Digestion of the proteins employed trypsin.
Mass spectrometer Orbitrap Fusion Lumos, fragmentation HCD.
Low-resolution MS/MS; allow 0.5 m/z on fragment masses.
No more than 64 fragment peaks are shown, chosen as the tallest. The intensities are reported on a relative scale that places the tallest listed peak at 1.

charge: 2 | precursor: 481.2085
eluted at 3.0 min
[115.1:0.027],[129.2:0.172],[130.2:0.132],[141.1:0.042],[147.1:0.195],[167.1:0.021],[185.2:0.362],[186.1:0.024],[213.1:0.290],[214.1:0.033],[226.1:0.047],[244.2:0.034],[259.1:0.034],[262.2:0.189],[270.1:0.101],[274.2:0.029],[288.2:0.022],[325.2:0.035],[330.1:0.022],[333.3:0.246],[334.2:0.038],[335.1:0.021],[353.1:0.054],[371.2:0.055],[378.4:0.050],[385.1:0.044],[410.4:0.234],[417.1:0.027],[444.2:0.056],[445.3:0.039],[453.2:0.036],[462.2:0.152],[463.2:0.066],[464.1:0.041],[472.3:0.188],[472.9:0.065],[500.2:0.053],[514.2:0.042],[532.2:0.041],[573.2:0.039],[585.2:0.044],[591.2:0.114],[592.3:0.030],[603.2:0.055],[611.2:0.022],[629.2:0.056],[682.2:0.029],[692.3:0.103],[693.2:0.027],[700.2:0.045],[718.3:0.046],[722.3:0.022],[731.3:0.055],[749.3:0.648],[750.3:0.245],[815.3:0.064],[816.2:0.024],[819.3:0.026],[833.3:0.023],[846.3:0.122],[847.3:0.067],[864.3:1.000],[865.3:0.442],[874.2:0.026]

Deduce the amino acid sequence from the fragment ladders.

At charge 2+, a precursor m/z of 481.2085 gives a neutral mass of 960.402 Da.

y series, C-terminal end first, starting from the mass of water plus a proton (19.018):
y1 147.1: +128.1 = K/Q
y2 262.2: +115.1 = D
y3 333.3: +71.1 = A
y4 462.2: +128.9 = E
y5 591.2: +129.0 = E
y6 692.3: +101.1 = T
y7 749.3: +57.0 = G
y8 864.3: +115.0 = D
Mass difference, last y ion to MH+: 97.1 = P

b series, reading in from the N-terminus, initial value a proton (1.007):
b2 213.1: +212.1 = a gap that fits D + P, or L/I + V (order open)
b3 270.1: +57.0 = G
b4 371.2: +101.1 = T
b5 500.2: +129.0 = E
b6 629.2: +129.0 = E
b7 700.2: +71.0 = A
b8 815.3: +115.1 = D
Gap from the last b ion to MH+ - H2O: 128.1 = K/Q

The matched peptide reads PDGTEEADK and has a calculated mass of 960.404 Da. Note that the steps do not separate K from Q.

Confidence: 99%
Peak assignments: y1 147.1, y2 262.2, y3 333.3, y4 462.2, y5 591.2, y6 692.3, y7 749.3, y8 864.3, b2 213.1, b3 270.1, b4 371.2, b5 500.2, b6 629.2, b7 700.2, b8 815.3, y1-H2O 129.2, y2-H2O 244.2, y4-H2O 444.2, y5-H2O 573.2, y7-H2O 731.3, y8-H2O 846.3, b4-H2O 353.1, b6-H2O 611.2, b7-H2O 682.2, a2 185.2, precursor-H2O++ 472.3, y5 M+1 592.3, y6 M+1 693.2, y7 M+1 750.3, b8 M+1 816.2, y8 M+1 865.3